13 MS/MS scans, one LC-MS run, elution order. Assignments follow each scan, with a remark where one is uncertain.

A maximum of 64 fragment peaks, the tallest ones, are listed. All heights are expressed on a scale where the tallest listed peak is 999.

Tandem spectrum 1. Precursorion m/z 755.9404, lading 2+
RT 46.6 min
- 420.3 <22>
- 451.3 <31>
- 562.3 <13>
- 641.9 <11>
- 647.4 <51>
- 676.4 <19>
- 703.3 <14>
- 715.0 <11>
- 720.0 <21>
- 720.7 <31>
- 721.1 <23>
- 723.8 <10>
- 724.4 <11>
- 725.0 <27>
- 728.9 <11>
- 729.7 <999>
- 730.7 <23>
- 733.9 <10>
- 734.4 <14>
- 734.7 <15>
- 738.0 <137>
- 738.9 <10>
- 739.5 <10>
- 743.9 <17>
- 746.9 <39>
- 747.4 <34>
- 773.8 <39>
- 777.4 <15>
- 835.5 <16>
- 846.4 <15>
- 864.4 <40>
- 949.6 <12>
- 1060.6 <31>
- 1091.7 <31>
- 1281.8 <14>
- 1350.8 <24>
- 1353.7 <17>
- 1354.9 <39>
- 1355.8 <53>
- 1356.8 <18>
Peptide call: [TMTpro]-DAANTSPVK[TMTpro] [very likely, 90%]
Elemental formula: C53[13C]14H113N13[15N]4O21
Explained intensity: 14%
Protein match: Cytochrome (KY5_6931, A0A291QJP6)
Organism: Streptomyces formicae
Neutral mass: 1509.866 Da
Peak identities: 420.3 -> b1; 451.3 -> y1; 647.4 -> y3; 676.4 -> b4; 746.9 -> precursor-H2O^2; 777.4 -> b5; 864.4 -> b6; 1060.6 -> b8; 1091.7 -> y8

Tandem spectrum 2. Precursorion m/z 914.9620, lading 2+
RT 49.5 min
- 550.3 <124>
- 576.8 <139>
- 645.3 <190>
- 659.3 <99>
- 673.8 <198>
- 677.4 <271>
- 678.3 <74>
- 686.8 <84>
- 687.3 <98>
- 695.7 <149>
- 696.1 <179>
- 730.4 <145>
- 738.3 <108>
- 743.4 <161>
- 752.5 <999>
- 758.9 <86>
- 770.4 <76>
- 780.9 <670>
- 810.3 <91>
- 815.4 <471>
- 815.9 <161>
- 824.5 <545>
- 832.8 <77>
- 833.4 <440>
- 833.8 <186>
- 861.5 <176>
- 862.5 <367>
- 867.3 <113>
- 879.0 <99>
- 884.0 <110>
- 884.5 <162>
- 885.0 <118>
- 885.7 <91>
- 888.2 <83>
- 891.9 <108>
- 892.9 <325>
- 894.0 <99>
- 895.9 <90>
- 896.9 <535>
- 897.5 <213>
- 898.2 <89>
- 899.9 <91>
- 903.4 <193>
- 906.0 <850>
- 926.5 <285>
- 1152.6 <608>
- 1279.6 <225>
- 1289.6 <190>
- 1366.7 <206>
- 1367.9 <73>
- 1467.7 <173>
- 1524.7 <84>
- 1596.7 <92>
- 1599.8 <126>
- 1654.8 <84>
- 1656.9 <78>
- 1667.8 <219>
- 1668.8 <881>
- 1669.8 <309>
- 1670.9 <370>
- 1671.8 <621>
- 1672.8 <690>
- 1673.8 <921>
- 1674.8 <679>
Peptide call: [TMTpro]-GTSGYRPEHTLGSY [near certain, 99%]
Elemental formula: C74[13C]7H122N20[15N]2O26
Explained intensity: 37%
Protein match: glycerophosphodiester phosphodiesterase (KY5_1352c, A0A291Q3N0)
Organism: Streptomyces formicae
Neutral mass: 1827.909 Da
Peak identities: 550.3 -> b3; 576.8 -> b8^2; 645.3 -> b9^2; 659.3 -> y6-H2O; 677.4 -> y6; 678.3 -> y6 13C; 696.1 -> b10^2; 752.5 -> b5-H2O or b11^2; 770.4 -> b5; 780.9 -> b12^2; 824.5 -> b13^2; 903.4 -> y8; 906.0 -> precursor-H2O^2; 926.5 -> b6; 1152.6 -> b8; 1279.6 -> y11; 1289.6 -> b9; 1366.7 -> y12; 1467.7 -> y13

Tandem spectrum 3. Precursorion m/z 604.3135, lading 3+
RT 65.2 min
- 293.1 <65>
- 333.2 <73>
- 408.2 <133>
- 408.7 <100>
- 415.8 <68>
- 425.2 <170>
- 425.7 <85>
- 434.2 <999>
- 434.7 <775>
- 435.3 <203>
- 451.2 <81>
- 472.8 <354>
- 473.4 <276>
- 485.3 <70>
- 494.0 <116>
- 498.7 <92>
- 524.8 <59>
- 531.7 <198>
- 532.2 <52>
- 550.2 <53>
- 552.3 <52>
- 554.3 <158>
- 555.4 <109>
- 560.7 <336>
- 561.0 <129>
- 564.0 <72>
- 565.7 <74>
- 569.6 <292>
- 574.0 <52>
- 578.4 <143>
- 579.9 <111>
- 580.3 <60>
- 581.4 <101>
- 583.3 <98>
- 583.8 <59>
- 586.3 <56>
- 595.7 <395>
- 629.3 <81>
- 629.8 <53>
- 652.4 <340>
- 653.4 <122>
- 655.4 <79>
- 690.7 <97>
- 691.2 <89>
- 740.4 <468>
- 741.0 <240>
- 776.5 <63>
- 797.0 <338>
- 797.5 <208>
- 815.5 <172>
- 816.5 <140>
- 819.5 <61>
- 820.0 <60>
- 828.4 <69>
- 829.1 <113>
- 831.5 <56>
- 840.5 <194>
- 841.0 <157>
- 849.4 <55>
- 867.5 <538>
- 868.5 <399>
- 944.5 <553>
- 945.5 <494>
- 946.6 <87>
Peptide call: [TMTpro]-LYAYEPDTPGAGPR [likely, 80%]
Neutral mass: 1809.919 Da
Peak identities: 434.2 -> y9^2; 498.7 -> y10^2; 554.3 -> y6; 580.3 -> y11^2; 581.4 -> b2; 629.3 -> b8^2; 652.4 -> b3; 653.4 -> b3 13C; 655.4 -> y7; 797.5 -> b4-H2O; 815.5 -> b4; 849.4 -> y9-H2O; 867.5 -> y9; 944.5 -> b5

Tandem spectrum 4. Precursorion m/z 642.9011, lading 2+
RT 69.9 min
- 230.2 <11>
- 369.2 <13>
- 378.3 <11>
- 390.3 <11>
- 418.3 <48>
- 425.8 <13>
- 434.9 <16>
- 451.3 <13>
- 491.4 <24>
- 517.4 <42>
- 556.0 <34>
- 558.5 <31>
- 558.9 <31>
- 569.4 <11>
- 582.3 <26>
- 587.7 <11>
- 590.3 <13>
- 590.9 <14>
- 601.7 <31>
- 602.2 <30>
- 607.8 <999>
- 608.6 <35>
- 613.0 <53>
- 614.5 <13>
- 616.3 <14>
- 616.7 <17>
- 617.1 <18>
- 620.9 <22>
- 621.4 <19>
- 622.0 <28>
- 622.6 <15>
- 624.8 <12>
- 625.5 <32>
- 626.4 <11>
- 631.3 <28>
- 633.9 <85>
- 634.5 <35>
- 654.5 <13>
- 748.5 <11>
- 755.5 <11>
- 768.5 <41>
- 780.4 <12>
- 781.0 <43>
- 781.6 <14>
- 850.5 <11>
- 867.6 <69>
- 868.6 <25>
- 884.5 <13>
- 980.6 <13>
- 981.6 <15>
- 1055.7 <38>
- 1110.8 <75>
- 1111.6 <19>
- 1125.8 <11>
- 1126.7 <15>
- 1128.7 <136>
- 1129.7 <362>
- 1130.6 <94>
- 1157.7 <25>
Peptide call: [TMTpro]-LVHTLLER [near certain, 99%]
Elemental formula: C52[13C]7H102N14[15N]2O15
Explained intensity: 17%
Protein match: O-methyltransferase (KY5_6672c, A0A291QIR9)
Organism: Streptomyces formicae
Neutral mass: 1283.788 Da
Peak identities: 418.3 -> b1; 491.4 -> b6^2; 517.4 -> b2; 556.0 -> b7^2; 631.3 -> y5; 633.9 -> precursor-H2O^2; 768.5 -> y6; 867.6 -> y7; 868.6 -> b5; 1110.8 -> b7; 1111.6 -> b7 13C

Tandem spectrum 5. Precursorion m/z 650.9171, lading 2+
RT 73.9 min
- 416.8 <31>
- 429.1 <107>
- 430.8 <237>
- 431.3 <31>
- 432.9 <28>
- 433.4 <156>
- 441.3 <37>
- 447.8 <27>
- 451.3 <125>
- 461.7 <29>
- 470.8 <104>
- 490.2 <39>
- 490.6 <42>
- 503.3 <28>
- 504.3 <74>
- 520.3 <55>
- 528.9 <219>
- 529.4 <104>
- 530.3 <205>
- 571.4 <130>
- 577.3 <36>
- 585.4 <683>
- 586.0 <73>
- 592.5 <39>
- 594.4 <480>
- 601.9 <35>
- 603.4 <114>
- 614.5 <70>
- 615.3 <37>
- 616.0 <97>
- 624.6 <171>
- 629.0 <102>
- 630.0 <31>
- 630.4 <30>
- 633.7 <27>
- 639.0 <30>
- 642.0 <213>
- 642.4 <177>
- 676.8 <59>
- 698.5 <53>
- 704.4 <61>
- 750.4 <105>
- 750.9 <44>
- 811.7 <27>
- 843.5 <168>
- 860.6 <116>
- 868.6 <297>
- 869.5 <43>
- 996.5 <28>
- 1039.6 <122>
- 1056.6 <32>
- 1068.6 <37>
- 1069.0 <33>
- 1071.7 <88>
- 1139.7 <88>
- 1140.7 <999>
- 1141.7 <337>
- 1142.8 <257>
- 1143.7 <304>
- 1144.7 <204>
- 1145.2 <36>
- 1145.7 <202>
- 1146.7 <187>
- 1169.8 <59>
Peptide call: [TMTpro]-QGLTRPVIL [near certain, 99%]
Elemental formula: C53[13C]7H106N14[15N]2O15
Explained intensity: 32%
Protein match: DUF676 domain-containing protein (KY5_3666, A0A291QB45)
Organism: Streptomyces formicae
Neutral mass: 1299.820 Da
Peak identities: 430.8 -> b5^2; 433.4 -> b1; 441.3 -> y4; 490.2 -> b2; 528.9 -> b7^2; 585.4 -> b3-H2O or b8^2; 603.4 -> b3; 642.0 -> precursor-H2O^2; 698.5 -> y6; 704.4 -> b4; 811.7 -> y7; 843.5 -> b5-NH3; 860.6 -> b5; 868.6 -> y8; 869.5 -> y8 13C; 1039.6 -> b7-NH3; 1056.6 -> b7; 1169.8 -> b8

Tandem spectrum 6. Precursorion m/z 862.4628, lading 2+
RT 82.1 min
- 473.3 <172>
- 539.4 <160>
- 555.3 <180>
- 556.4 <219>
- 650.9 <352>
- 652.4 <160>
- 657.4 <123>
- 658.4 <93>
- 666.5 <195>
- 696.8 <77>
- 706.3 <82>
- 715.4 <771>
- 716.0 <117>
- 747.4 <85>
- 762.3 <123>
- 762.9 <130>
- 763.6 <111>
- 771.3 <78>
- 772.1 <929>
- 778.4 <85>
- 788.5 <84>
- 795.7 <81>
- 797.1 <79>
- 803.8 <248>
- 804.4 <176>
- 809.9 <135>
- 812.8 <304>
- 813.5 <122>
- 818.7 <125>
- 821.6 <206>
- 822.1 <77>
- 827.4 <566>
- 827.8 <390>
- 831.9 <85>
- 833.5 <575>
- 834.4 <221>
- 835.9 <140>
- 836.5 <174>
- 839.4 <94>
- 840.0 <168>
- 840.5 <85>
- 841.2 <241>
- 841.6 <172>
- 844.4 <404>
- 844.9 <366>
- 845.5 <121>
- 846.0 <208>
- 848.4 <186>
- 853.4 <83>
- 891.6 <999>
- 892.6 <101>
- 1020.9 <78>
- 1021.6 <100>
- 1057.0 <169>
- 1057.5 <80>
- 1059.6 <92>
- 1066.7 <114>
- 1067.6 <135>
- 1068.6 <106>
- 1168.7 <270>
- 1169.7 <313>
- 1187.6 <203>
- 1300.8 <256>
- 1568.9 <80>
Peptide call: [TMTpro]-NTGSNLPAQIELY [very likely, 85%]
Elemental formula: C70[13C]7H123N17[15N]2O25
Explained intensity: 22%
Neutral mass: 1722.911 Da
Peak identities: 778.4 -> b5; 833.5 -> y7; 834.4 -> y7 13C; 853.4 -> precursor-H2O^2; 891.6 -> b6; 892.6 -> b6 13C; 1059.6 -> b8; 1169.7 -> b9-H2O; 1187.6 -> b9; 1300.8 -> b10

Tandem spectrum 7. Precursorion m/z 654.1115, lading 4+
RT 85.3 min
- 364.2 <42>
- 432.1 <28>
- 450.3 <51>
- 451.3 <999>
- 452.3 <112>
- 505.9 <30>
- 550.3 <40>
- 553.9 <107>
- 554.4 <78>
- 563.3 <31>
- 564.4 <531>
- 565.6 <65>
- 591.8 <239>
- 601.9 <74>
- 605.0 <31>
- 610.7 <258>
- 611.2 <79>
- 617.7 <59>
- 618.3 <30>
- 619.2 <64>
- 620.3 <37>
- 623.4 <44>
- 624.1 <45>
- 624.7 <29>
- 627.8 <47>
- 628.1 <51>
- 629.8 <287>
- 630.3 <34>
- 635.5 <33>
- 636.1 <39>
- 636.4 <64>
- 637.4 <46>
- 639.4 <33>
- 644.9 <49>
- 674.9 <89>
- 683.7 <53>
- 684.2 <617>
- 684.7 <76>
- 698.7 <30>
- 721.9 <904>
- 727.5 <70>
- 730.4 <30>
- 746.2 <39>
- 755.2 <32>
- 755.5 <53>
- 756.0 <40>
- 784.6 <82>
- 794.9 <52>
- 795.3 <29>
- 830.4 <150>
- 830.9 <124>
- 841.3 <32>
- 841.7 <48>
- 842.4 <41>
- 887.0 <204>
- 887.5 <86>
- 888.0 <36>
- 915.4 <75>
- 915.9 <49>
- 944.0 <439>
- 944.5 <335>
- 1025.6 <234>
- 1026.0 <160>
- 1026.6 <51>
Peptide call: [TMTpro]-ATGRPGSWGDGIEAIGGYLK[TMTpro] [very likely, 90%]
Elemental formula: C105[13C]14H187N27[15N]4O34
Explained intensity: 36%
Protein match: D-alanyl-D-alanine carboxypeptidase (KY5_3125c, A0A291Q9J2)
Organism: Streptomyces formicae
Neutral mass: 2612.417 Da
Peak identities: 451.3 -> y1; 452.3 -> y1 13C; 564.4 -> y2; 565.6 -> y2 13C; 727.5 -> y3; 784.6 -> y4; 830.4 -> b14^2; 841.7 -> y5; 887.0 -> b15^2; 944.0 -> b17^2; 1025.6 -> y7 or b18^2

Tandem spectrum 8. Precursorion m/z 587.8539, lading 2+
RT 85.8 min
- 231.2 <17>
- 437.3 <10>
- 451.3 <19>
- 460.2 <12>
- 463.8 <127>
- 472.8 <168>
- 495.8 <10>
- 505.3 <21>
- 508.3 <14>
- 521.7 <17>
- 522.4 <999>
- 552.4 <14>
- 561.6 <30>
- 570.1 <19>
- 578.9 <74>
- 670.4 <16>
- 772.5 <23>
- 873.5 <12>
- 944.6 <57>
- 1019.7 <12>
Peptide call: [TMTpro]-EAPGLTAVL [very likely, 90%]
Elemental formula: C47[13C]7H92N10[15N]2O16
Explained intensity: 22%
Neutral mass: 1173.693 Da
Peak identities: 231.2 -> y2; 472.8 -> b7^2; 505.3 -> b2; 578.9 -> precursor-H2O^2; 772.5 -> b5; 873.5 -> b6; 944.6 -> b7

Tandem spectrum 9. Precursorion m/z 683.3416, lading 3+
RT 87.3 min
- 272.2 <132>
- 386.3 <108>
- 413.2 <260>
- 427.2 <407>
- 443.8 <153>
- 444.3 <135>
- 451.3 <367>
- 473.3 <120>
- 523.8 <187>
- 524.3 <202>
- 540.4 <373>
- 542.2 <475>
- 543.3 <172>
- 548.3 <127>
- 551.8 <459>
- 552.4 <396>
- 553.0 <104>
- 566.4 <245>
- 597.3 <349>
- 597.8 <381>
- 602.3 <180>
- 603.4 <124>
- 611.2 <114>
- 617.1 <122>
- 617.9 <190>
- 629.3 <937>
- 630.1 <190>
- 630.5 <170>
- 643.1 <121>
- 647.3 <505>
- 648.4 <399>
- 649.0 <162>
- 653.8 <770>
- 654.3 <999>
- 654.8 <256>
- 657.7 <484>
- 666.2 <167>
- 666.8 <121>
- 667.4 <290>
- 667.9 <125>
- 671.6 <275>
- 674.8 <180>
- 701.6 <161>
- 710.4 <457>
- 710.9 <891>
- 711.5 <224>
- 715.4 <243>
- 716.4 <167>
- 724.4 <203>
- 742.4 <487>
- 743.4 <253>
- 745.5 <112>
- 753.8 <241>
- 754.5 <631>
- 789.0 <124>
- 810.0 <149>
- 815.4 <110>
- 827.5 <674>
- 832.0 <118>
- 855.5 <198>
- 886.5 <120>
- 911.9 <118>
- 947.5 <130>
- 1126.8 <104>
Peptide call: [TMTpro]-DNLPAAC[Carbamidomethyl]FLLSEDAAH [near certain, 99%]
Elemental formula: C83[13C]7H139N21[15N]2O29S
Explained intensity: 35%
Protein match: Short-chain dehydrogenase/reductase SDR (KY5_0701, A0A291Q1X7)
Organism: Streptomyces formicae
Neutral mass: 2047.003 Da
Peak identities: 413.2 -> y4; 542.2 -> y5; 543.3 -> y5 13C; 597.3 -> b8^2; 611.2 -> y6-H2O; 629.3 -> y6; 630.1 -> y6 13C; 647.3 -> b3; 654.3 -> b9^2; 701.6 -> y13^2 or b10-H2O^2; 710.4 -> b10^2; 724.4 -> y7-H2O; 742.4 -> y7; 743.4 -> y7 13C; 753.8 -> b11^2; 855.5 -> y8; 886.5 -> b6; 947.5 -> b15^2

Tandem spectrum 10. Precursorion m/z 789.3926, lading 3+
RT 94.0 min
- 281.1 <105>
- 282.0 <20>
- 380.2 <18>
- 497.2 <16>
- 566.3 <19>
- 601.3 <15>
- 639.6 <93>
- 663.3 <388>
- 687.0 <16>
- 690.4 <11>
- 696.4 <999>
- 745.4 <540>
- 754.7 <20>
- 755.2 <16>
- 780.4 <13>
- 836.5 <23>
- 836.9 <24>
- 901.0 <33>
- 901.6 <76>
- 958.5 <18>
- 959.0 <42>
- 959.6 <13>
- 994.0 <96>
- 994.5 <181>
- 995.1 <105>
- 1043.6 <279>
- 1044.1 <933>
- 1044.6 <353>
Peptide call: [TMTpro]-GQWVAFPTHTELEDAVFD [very likely, 90%]
Elemental formula: C103[13C]7H157N23[15N]2O33
Explained intensity: 12%
Protein match: Polyribonucleotide nucleotidyltransferase (pnp, A0ABY3WHJ1)
Organism: Streptomyces formicae
Neutral mass: 2365.156 Da
Peak identities: 281.1 -> y2; 836.5 -> b12^2; 901.0 -> b13^2; 994.0 -> b15^2 or y17-H2O^2; 1043.6 -> b16^2

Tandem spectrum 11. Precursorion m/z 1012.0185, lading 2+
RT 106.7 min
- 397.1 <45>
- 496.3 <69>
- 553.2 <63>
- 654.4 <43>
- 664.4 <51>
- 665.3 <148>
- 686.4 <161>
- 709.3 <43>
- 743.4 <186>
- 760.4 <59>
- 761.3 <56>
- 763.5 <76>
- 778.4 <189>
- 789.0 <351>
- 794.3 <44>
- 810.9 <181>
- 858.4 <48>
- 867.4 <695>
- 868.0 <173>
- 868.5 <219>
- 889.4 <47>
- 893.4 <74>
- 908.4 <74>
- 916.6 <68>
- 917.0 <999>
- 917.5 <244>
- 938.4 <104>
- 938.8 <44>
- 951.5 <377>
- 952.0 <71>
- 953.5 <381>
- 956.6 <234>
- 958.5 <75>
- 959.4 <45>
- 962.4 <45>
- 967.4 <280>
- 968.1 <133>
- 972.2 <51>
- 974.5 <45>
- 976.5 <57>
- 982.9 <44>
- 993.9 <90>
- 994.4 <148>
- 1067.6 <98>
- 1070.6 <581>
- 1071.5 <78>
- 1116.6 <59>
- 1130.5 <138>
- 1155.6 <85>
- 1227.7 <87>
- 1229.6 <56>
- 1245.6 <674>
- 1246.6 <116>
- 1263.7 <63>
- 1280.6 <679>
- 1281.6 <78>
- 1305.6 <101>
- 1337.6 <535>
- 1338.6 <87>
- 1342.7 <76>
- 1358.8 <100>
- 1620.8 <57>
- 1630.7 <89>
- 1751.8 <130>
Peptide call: [TMTpro]-NC[Carbamidomethyl]ETFNPLGPWLVTA [very likely, 90%]
Elemental formula: C86[13C]7H140N20[15N]2O26S
Explained intensity: 31%
Protein match: 2-hydroxyhepta-2,4-diene-1,7-dioate isomerase (KY5_3012c, A0A291Q8A1)
Organism: Streptomyces formicae
Neutral mass: 2022.022 Da
Peak identities: 686.4 -> y6; 743.4 -> y7; 938.4 -> b5-H2O; 953.5 -> y9; 956.6 -> b5; 1067.6 -> y10; 1070.6 -> b6; 1071.5 -> b6 13C; 1263.7 -> b8-NH3; 1280.6 -> b8; 1281.6 -> b8 13C; 1337.6 -> b9; 1338.6 -> b9 13C; 1620.8 -> b11

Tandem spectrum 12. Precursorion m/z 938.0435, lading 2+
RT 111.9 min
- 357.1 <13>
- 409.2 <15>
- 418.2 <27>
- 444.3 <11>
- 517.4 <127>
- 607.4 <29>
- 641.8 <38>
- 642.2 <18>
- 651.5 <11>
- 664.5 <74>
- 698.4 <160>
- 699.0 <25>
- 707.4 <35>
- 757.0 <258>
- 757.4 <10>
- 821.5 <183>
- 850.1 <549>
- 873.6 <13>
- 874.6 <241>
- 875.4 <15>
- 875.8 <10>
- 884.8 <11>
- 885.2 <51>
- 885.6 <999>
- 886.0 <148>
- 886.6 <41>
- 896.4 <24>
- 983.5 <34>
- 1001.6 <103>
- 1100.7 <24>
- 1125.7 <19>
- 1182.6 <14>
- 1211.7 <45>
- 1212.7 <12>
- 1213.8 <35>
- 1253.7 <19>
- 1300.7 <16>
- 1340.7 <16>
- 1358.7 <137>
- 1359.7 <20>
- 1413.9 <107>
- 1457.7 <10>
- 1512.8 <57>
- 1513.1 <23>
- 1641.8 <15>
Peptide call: [TMTpro]-LVFPIPELSIVEGAS [near certain, 99%]
Elemental formula: C82[13C]7H144N16[15N]2O25
Explained intensity: 28%
Protein match: Methyltransferase, putative (KY5_0156c, A0A291Q106)
Organism: Streptomyces formicae
Neutral mass: 1874.072 Da
Peak identities: 418.2 -> b1; 517.4 -> b2; 664.5 -> b3; 757.4 -> y8-H2O; 874.6 -> b5; 983.5 -> y10-H2O; 1001.6 -> y10; 1100.7 -> b7; 1211.7 -> y12; 1212.7 -> y12 13C; 1213.8 -> b8; 1340.7 -> y13-H2O; 1358.7 -> y13; 1359.7 -> y13 13C; 1413.9 -> b10; 1512.8 -> b11

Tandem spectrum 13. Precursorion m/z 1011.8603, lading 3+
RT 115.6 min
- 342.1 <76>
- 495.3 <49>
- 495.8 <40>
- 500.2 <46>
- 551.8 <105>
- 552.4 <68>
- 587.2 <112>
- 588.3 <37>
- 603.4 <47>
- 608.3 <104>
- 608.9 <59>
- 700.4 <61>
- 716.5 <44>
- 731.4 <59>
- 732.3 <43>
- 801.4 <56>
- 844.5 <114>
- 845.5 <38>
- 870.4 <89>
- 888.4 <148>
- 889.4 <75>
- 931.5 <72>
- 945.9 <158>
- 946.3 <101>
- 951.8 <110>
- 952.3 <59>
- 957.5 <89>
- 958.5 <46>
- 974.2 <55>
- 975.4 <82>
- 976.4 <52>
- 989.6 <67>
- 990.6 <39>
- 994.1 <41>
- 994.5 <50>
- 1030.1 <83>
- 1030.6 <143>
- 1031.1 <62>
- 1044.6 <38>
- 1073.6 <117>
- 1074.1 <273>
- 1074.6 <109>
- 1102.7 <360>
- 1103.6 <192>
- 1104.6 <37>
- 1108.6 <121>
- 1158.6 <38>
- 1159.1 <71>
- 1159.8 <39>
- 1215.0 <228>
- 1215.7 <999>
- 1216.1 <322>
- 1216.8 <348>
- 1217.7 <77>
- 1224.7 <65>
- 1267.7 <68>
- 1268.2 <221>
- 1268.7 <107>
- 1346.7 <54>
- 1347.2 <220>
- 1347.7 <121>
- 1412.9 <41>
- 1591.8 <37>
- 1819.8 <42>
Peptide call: [TMTpro]-GALGLSDAILPVYLEEISSTLSGTC[Carbamidomethyl]Y [near certain, 99%]
Elemental formula: C129[13C]7H218N28[15N]2O45S
Explained intensity: 51%
Protein match: Desferrioxamine E biosynthesis protein DesD, Siderophore synthetase superfamily, group C, Siderophore synthetase component, ligase (KY5_2924, A0A291Q8I5)
Organism: Streptomyces formicae
Neutral mass: 3032.559 Da
Peak identities: 342.1 -> y2; 500.2 -> y4; 551.8 -> b9^2; 587.2 -> y5; 588.3 -> y5 13C; 603.4 -> b4; 608.3 -> b10^2; 700.4 -> y6; 716.5 -> b5; 801.4 -> y7; 844.5 -> b14^2; 870.4 -> y8-H2O; 888.4 -> y8; 889.4 -> y8 13C; 957.5 -> y9-H2O or y17-H2O^2; 975.4 -> y9; 976.4 -> y9 13C; 989.6 -> b8; 990.6 -> b8 13C; 1030.1 -> b17^2; 1073.6 -> b18^2; 1102.7 -> b9; 1103.6 -> b9 13C; 1108.6 -> b19-H2O^2 or b19-NH3^2; 1158.6 -> b20-H2O^2; 1215.7 -> b10 or b21-H2O^2; 1268.2 -> b22^2; 1346.7 -> y12

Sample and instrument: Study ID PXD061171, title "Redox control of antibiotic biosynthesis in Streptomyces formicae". The sample was sourced from Streptomyces formicae. The sample: material: whole-cell biomass; medium: SFM agar; time: 5 days growth. Digest: trypsin. Fragmentation was carried out by CID, with Orbitrap Eclipse as the instrument. Fragment masses are of low resolution, good to about 0.5 m/z.